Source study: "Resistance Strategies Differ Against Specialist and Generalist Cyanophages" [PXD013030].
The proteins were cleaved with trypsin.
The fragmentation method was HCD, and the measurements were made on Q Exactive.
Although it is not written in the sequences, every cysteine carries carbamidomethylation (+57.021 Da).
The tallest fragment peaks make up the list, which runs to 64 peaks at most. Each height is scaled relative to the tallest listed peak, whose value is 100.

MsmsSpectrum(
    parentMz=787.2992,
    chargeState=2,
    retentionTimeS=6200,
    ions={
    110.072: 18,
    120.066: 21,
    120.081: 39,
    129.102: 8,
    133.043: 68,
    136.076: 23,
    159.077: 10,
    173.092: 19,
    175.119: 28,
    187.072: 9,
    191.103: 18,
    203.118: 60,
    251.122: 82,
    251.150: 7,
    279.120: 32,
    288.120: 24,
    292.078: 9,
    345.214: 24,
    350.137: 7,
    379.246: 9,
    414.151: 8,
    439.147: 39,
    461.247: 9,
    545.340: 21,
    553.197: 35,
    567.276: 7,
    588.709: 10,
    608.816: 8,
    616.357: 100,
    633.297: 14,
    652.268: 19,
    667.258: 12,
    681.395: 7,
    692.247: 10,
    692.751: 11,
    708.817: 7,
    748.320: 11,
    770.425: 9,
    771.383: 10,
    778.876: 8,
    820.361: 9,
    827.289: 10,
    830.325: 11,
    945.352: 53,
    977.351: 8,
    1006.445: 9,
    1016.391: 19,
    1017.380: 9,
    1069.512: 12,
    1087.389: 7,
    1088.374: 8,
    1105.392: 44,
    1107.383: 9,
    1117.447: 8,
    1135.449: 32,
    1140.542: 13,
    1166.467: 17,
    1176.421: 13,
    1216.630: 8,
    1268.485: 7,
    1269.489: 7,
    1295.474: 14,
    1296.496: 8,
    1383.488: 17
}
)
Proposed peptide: FMCPCHGSQYDAT
Confidence in the match: 0.99
Elemental formula: C65H92N18O22S3
Precursor error: +2.7 ppm
Intensity explained: 52%
Cleavages seen: 7 of 12
Termini: one end was not made by the enzyme
Order not shown by the fragments: F1-M2, P4-S8
Identified fragments:
  120.07 y1
  191.10 y2
  1135.45 y10
  1295.47 y11
  279.12 b2
  439.15 b3
  977.35 b8
  1105.39 b9
  553.20 b9²⁺
  1268.49 b10
  1383.49 b11
  692.25 b11²⁺
  173.09 y2-H2O
  288.12 y3-H2O
  667.26 y6-NH3
  1117.45 y10-H2O
  1087.39 b9-H2O
  1088.37 b9-NH3
  251.12 a2
  159.08 internal DA-CO
  187.07 internal DA
  292.08 internal MC
  350.14 internal YDA
  110.07 H immonium
  120.08 F immonium
  133.04 C(cam) immonium
  136.08 Y immonium
  692.75 b11²⁺ 13C
  1269.49 b10 13C